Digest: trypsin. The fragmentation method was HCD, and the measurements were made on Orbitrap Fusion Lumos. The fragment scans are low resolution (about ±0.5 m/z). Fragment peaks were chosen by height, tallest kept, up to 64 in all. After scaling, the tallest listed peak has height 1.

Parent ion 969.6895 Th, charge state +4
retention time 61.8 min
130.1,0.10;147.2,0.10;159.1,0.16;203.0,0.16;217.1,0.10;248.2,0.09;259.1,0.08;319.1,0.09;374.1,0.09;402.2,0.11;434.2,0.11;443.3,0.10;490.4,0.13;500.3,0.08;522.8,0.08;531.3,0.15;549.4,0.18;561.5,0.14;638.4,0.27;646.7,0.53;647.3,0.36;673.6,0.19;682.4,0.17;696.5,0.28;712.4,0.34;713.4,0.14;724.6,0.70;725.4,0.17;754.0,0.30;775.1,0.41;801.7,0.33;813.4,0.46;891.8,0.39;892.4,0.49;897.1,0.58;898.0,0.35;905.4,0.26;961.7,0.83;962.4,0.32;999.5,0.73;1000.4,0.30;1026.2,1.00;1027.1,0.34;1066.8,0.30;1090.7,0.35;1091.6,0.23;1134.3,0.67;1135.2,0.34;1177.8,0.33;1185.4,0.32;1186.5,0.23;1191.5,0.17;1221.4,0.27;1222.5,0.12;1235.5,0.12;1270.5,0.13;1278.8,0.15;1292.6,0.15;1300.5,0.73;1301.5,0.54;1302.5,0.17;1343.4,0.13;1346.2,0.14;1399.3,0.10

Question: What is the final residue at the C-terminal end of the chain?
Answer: K, that is, lysine.

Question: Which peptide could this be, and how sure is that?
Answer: AMAQEDSESLEEDSSSEEEDETPAQATPLGRLPQAK (99%)

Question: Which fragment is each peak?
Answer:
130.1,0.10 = y1-17;147.2,0.10 = y1;159.1,0.16 = unassigned;203.0,0.16 = b2;217.1,0.10 = unassigned;248.2,0.09 = unassigned;259.1,0.08 = unassigned;319.1,0.09 = unassigned;374.1,0.09 = a4;402.2,0.11 = b4;434.2,0.11 = unassigned;443.3,0.10 = y4;490.4,0.13 = y9^2;500.3,0.08 = unassigned;522.8,0.08 = unassigned;531.3,0.15 = b5;549.4,0.18 = unassigned;561.5,0.14 = unassigned;638.4,0.27 = unassigned;646.7,0.53 = unassigned;647.3,0.36 = unassigned;673.6,0.19 = unassigned;682.4,0.17 = unassigned;696.5,0.28 = unassigned;712.4,0.34 = y6;713.4,0.14 = y6 iso1;724.6,0.70 = y14^2;725.4,0.17 = unassigned;754.0,0.30 = unassigned;775.1,0.41 = y15^2;801.7,0.33 = unassigned;813.4,0.46 = unassigned;891.8,0.39 = unassigned;892.4,0.49 = unassigned;897.1,0.58 = y17^2;898.0,0.35 = unassigned;905.4,0.26 = unassigned;961.7,0.83 = y18^2;962.4,0.32 = unassigned;999.5,0.73 = unassigned;1000.4,0.30 = unassigned;1026.2,1.00 = y19^2;1027.1,0.34 = unassigned;1066.8,0.30 = unassigned;1090.7,0.35 = y20^2;1091.6,0.23 = unassigned;1134.3,0.67 = y21^2;1135.2,0.34 = unassigned;1177.8,0.33 = y22^2;1185.4,0.32 = unassigned;1186.5,0.23 = unassigned;1191.5,0.17 = b11;1221.4,0.27 = y23^2;1222.5,0.12 = unassigned;1235.5,0.12 = unassigned;1270.5,0.13 = unassigned;1278.8,0.15 = y24^2;1292.6,0.15 = a12;1300.5,0.73 = unassigned;1301.5,0.54 = unassigned;1302.5,0.17 = unassigned;1343.4,0.13 = y25^2;1346.2,0.14 = unassigned;1399.3,0.10 = unassigned

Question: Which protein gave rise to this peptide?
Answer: Treacle protein (Tcof1, O08784), residues 656 to 691.

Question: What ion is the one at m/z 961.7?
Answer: You are looking at y18^2 at m/z 961.7, which corresponds to the last 18 residues (EDETPAQATPLGRLPQAK), charge 2+.

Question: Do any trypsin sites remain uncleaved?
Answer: Uncut after R31; total 1.

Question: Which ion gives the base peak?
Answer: Ion: y19^2. m/z: 1026.2. Corresponds to the last 19 residues (EEDETPAQATPLGRLPQAK), charge 2+.